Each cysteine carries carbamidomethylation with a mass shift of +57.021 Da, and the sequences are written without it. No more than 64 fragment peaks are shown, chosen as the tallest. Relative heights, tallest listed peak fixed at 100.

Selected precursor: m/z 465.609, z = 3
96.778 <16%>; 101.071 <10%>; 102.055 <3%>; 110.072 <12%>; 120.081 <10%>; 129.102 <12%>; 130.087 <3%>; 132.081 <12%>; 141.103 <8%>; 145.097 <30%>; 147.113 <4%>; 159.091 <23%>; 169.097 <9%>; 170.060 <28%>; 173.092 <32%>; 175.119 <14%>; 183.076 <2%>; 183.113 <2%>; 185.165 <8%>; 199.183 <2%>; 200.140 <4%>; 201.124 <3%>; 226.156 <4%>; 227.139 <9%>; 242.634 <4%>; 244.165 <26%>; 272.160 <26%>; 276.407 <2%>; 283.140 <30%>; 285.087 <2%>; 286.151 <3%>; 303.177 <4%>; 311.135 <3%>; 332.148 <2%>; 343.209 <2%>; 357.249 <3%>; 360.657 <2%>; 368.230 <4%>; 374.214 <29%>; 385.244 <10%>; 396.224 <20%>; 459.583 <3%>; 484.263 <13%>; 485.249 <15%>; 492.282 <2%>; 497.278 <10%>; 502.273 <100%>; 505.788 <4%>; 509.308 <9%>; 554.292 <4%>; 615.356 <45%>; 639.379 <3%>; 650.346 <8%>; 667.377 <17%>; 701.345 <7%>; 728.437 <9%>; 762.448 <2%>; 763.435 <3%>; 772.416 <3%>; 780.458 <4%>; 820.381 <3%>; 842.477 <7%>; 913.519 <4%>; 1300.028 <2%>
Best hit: TAVLPANLIQAQR (very strong)
Modified residues: none
Calculated monoisotopic mass: 1393.8041 Da
Share of listed intensity explained: 72%
Protein match: 6-phosphogluconate dehydrogenase, NADP(+)-dependent, decarboxylating (gndA, P80859)
Protein positions: 434-446
Organism: Bacillus subtilis
Order not fixed by the main ion series: T1-A2
Peaks accounted for: 175.119 (y1), 303.177 (y2), 374.214 (y3), 502.273 (y4), 615.356 (y5), 728.437 (y6), 842.477 (y7), 913.519 (y8), 505.788 (y9^2+), 173.092 (b2), 272.160 (b3), 385.244 (b4), 667.377 (b7), 780.458 (b8), 286.151 (y2-NH3), 484.263 (y4-H2O), 485.249 (y4-NH3), 497.278 (y9-NH3^2+), 650.346 (b7-NH3), 762.448 (b8-H2O), 763.435 (b8-NH3), 145.097 (a2), 244.165 (a3), 357.249 (a4), 639.379 (a7), 141.103 (int. PA-CO), 169.097 (int. PA), 283.140 (int. PAN), 396.224 (int. LPAN), 509.308 (int. PANLI), 101.071 (immonium Q)

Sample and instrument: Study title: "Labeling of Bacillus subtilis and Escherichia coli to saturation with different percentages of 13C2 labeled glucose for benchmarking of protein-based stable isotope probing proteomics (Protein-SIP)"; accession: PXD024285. Organisms in this study: Escherichia coli and Bacillus subtilis subsp. subtilis 6051-HGW. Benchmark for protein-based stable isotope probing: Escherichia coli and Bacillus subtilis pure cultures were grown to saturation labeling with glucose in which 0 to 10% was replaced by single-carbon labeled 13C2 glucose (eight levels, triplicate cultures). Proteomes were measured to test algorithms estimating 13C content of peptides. The sample: strain: ATCC 6051; material: cells; medium: Bacillus minimal medium with glucose; treatment: glucose-2-13C labeling; dose: 0% 13C2 glucose (natural abundance). Digested with trypsin. Mass spectrometer Q Exactive Plus, fragmentation HCD.